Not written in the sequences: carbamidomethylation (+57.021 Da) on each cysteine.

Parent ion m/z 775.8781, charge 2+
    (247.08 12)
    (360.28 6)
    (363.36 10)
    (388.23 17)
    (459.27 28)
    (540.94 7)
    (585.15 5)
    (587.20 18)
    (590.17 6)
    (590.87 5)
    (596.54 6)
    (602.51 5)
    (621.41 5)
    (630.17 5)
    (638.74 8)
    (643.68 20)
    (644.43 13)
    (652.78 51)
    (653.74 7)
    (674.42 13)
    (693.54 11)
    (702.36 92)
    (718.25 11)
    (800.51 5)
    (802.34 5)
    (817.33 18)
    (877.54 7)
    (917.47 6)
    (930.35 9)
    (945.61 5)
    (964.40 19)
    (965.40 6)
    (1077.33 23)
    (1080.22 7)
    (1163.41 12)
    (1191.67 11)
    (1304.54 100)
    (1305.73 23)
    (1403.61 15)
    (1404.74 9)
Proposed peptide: (pyro)-QIYAQSQQFNIVE
Assignment confidence: secure, 99%
Elemental formula: C70H103N17O23
Calculated monoisotopic mass: 1549.7413 Da
Explained intensity: 52%
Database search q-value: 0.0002
Protein's organism: Schizosaccharomyces pombe
Neutral mass: 1549.742 Da
Residues whose order the peaks leave open: Q1-Y3
Explained peaks: 247.08 is y2; 621.41 is y5; 877.54 is y7; 964.40 is y8; 1163.41 is y10; 388.23 is b3; 459.27 is b4; 587.20 is b5; 674.42 is b6; 802.34 is b7; 930.35 is b8; 1077.33 is b9; 1191.67 is b10; 1304.54 is b11; 1403.61 is b12; 965.40 is y8 iso1; 1305.73 is b11 iso1; 1404.74 is b12 iso1

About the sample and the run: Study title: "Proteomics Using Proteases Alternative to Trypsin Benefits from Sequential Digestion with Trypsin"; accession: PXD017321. Organism: Schizosaccharomyces pombe OY26. Recorded for this sample: strain: oy26; material: whole cell lysate; extract: in-gel digest with GluC. Protease: Glu-C. Peptides were fragmented with CID and the spectra were recorded on LTQ Orbitrap Elite. MS2 resolution: low (0.5 m/z tolerance).